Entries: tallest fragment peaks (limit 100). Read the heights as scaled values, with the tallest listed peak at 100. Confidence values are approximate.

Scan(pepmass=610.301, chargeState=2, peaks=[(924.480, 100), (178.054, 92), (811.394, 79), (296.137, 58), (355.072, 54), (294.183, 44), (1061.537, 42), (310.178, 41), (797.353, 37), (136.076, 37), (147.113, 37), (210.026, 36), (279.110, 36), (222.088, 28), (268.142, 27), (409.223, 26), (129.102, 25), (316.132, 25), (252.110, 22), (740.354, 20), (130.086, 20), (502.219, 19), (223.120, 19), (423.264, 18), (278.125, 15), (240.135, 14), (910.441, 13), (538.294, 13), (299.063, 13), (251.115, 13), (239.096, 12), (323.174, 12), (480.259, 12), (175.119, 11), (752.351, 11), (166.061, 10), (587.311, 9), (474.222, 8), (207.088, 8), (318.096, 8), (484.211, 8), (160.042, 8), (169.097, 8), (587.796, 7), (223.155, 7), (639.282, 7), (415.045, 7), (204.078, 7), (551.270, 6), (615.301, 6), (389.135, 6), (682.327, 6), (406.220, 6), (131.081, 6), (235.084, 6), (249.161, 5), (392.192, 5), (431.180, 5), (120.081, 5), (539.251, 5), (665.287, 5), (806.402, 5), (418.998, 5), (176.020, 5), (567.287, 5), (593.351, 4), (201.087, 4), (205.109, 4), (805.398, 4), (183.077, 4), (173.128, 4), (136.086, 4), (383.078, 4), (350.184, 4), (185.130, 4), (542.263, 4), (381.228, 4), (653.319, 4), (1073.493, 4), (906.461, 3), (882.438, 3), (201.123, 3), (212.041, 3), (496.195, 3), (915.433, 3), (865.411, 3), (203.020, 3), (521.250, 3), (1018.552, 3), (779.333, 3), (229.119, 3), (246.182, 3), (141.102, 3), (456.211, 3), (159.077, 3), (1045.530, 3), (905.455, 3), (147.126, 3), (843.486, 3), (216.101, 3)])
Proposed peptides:
1. [+57.0215]-THLASDDLYK 0.75
2. TH[+57.0215]LASDDLYK 0.10
3. something else 0.15
From protein: Ribosome production factor 2 homolog (Rpf2, Q9JJ80)
Position in protein: 228-237
Taxon: Mus musculus
Annotated peaks (first sequence):
| m/z | ion |
|---|---|
| 147.113 | y1 +K |
| 310.178 | y2 +Y |
| 423.264 | y3 +L |
| 538.294 | y4 +D |
| 653.319 | y5 +D |
| 740.354 | y6 +S |
| 811.394 | y7 +A |
| 924.480 | y8 +L |
| 1061.537 | y9 +H |
| 159.077 | b1 +[+57.0215]-T |
| 296.137 | b2 +H |
| 409.223 | b3 +L |
| 480.259 | b4 +A |
| 567.287 | b5 +S |
| 682.327 | b6 +D |
| 797.353 | b7 +D |
| 910.441 | b8 +L |
| 1073.493 | b9 +Y |
| 129.102 | y1-H2O |
| 130.086 | y1-NH3 |
| 906.461 | y8-H2O |
| 278.125 | b2-H2O |
| 779.333 | b7-H2O |
| 131.081 | a1 |
| 268.142 | a2 |
| 381.228 | a3 |
| 882.438 | a8 |
| 185.130 | internal LA |
| 201.123 | internal DL-CO |
| 229.119 | internal DL |
| 318.096 | internal SDD |
| 389.135 | internal ASDD |
| 431.180 | internal SDDL |
| 136.076 | Y immonium |

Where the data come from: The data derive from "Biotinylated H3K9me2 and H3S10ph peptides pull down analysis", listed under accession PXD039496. Origin (species): Mus musculus. Recorded for this sample: strain: EGFP-SSC cell line; material: spermatogonial stem cell lysate; treatment: H3S10ph peptide bait; time: 48 h differentiation co-culture; extract: biotin-streptavidin peptide pull-down, on-bead digest. Protein cleavage by trypsin. MS/MS acquired on Orbitrap Fusion Lumos. The peak lists were processed by MaxQuant, which moves fragments of known charge to their 1+ m/z.